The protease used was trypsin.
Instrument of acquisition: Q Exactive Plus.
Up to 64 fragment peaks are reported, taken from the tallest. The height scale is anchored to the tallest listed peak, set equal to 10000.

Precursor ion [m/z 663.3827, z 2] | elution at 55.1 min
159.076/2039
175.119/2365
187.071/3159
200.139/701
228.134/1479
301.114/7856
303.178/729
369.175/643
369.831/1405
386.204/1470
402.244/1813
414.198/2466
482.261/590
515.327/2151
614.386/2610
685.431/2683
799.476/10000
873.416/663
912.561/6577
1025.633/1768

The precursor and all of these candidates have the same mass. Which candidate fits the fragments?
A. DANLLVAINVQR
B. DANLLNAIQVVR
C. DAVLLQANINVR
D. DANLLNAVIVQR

Candidate D. b and y ions matched to peaks: 9 for A, 9 for B, 2 for C and 11 for D.

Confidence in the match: very strong
Fragment matches:
  159.076 a2
  175.119 y1
  187.071 b2
  200.139 internal NL-28
  228.134 internal NL
  301.114 b3
  303.178 y2
  386.204 a4
  402.244 y3
  414.198 b4
  515.327 y4
  685.431 y6
  799.476 y7
  912.561 y8
  1025.633 y9